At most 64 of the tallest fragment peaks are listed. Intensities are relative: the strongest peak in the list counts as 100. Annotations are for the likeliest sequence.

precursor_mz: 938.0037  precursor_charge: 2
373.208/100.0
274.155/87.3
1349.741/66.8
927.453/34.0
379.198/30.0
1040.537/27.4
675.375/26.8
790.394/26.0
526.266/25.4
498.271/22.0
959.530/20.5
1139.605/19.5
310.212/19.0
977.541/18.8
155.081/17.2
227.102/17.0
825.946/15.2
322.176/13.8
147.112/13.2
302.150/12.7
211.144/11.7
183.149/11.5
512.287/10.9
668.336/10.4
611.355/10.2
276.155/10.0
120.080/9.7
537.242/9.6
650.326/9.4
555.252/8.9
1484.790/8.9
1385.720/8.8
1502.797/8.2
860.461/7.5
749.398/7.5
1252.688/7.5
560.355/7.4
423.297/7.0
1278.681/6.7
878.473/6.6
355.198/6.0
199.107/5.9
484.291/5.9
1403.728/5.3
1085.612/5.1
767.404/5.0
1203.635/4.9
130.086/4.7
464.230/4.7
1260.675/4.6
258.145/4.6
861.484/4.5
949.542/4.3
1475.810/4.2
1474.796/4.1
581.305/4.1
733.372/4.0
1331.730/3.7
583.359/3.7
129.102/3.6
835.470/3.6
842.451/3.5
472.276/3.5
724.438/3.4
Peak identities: 147.112 is y1 +K; 276.155 is y2 +E; 373.208 is y3 +P; 472.276 is y4 +V; 733.372 is y7 +SSS; 790.394 is y8 +G; 927.453 is y9 +H; 464.230 is y9++; 1040.537 is y10 +L; 1139.605 is y11 +V; 1252.688 is y12 +I; 1349.741 is y13 +P; 675.375 is y13++; 825.946 is y16++ +PGF; 322.176 is b3 +(pyro)-ELP; 379.198 is b4 +G; 526.266 is b5 +F; 835.470 is b8 +PIV; 1085.612 is b10 +LH; 1403.728 is b14; 1502.797 is b15 +V; 129.102 is y1-H2O; 130.086 is y1-NH3; 258.145 is y2-H2O; 355.198 is y3-H2O; 1331.730 is y13-H2O; 1385.720 is b14-H2O; 1484.790 is b15-H2O; 498.271 is a5; 1474.796 is a15; 155.081 is internal PG; 183.149 is internal LP-CO; 199.107 is internal PE-CO; 211.144 is internal LP; 227.102 is internal PE; 302.150 is internal PGF; 310.212 is internal PIV; 423.297 is internal PIVL; 512.287 is internal PGFPI; 560.355 is internal PIVLH; 611.355 is internal PGFPIV; 120.080 is F immonium; 1475.810 is a15 isotope
Peptide: (pyro)-ELPGFPIVLHGSSSVPEK
Est. probability: 0.75
Could also be: none

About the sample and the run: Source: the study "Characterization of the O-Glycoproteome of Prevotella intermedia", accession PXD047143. The specimen is from Prevotella intermedia ATCC 25611 = DSM 20706. Conditions of this sample: strain: ATCC 25611. Proteins were digested with trypsin. Measurements were performed with Orbitrap Fusion Lumos as the instrument.